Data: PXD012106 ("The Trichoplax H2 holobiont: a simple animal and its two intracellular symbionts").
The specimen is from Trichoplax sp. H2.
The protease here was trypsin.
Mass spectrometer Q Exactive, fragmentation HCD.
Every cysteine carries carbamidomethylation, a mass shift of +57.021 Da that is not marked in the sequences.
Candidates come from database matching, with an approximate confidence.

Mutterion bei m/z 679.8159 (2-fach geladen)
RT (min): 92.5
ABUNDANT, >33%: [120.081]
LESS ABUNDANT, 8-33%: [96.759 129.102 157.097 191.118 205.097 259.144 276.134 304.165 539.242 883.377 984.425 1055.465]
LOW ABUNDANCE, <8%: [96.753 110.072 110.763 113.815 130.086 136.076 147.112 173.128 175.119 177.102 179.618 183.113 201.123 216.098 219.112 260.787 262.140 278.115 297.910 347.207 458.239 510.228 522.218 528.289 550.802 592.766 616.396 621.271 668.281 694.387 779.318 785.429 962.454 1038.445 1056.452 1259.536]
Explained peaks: y1 147.11, y2 262.14, y4 539.24, y5 668.28, y7 883.38, y8 984.43, y9 1055.47, y11 1259.54, b2 157.10, b3 304.17, y1-17 130.09, y4-17 522.22, y6-17 779.32, y9-17 1038.45, y10-18^2 592.77, y11-18^2 621.27, b5-18 458.24, a2 129.10, GF-28 internal 177.10, FA-28 internal 191.12, GF internal 205.10, SQ internal 216.10, FA internal 219.11, GFA internal 276.13, NY internal 278.12, imm F 120.08, imm Y 136.08
Top hit: VGFATSQENYDK (confidence 0.99)
Modifications: none | Matched intensity: 80% | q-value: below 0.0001 | Residues whose order the peaks leave open: S6-Q7, N9-Y10